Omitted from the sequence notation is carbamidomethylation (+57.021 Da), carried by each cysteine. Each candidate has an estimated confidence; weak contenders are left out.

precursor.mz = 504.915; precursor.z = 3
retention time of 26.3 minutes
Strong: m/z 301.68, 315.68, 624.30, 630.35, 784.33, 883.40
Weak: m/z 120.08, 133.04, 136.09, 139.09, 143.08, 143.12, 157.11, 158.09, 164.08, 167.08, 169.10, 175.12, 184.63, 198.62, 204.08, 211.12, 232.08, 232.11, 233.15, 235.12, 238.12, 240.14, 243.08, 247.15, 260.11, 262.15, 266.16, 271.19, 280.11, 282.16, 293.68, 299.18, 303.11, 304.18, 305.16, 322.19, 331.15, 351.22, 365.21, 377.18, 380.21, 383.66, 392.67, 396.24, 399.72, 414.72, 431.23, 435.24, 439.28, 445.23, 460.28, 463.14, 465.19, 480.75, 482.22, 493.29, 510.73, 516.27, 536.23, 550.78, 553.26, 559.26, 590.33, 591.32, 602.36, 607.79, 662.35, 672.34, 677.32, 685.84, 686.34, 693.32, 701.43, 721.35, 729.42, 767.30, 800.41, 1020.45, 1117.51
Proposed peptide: AARPPHVCAACFR
Match confidence: 99%
PTMs: only the fixed ones | Calculated monoisotopic mass: 1511.7238 Da | Intensity explained: 68% | Bond coverage: 12 of 12 | From protein: GDNF-inducible zinc finger protein 1-like (LOC113495557, A0A7E5VP96) | Neutral mass: 1511.723 Da | Residues the ladder does not order: none
Annotation:
| m/z | ion |
|---|---|
| 120.08 | imm. F |
| 133.04 | imm. C(cam) |
| 143.08 | b2 |
| 157.11 | y1-H2O |
| 158.09 | y1-NH3 |
| 175.12 | y1 |
| 198.62 | b4++ |
| 204.08 | CA-CO internal |
| 232.08 | CA internal |
| 232.11 | VC-CO internal |
| 235.12 | PH internal |
| 247.15 | b5++ |
| 260.11 | VC internal |
| 271.19 | a3 |
| 282.16 | b3-NH3 |
| 299.18 | b3 |
| 303.11 | CAA internal |
| 304.18 | y2-H2O |
| 305.16 | y2-NH3 |
| 315.68 | b6++ |
| 322.19 | y2 |
| 331.15 | VCA internal |
| 351.22 | RPP internal |
| 365.21 | b7++ |
| 392.67 | y6++ |
| 396.24 | b4 |
| 445.23 | b8++ |
| 463.14 | CAAC internal |
| 465.19 | y3-NH3 |
| 480.75 | b9++ |
| 482.22 | y3 |
| 493.29 | b5 |
| 510.73 | y8++ |
| 516.27 | b10++ |
| 536.23 | y4-NH3 |
| 553.26 | y4 |
| 559.26 | y9++ |
| 602.36 | a6 |
| 607.79 | y10++ |
| 624.30 | y5 |
| 630.35 | b6 |
| 677.32 | y11-NH3++ |
| 685.84 | y11++ |
| 686.34 | y11++ 13C |
| 701.43 | a7 |
| 721.35 | y12++ |
| 729.42 | b7 |
| 767.30 | y6-NH3 |
| 784.33 | y6 |
| 883.40 | y7 |
| 1020.45 | y8 |
| 1117.51 | y9 |

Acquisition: The sample analysed here came from Trichoplusia ni. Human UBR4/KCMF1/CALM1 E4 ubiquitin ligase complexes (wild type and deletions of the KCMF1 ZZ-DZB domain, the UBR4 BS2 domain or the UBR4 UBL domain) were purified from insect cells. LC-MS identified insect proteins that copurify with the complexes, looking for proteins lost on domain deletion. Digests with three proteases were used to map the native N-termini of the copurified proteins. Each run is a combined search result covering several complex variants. Experimental condition: strain: High Five cells; material: purified recombinant human UBR4/KCMF1/CALM1 complex with copurified insect proteins; extract: HisTrap affinity and size-exclusion purification. Cleavage enzyme: trypsin. How were the spectra acquired? On Orbitrap Exploris 480, using HCD.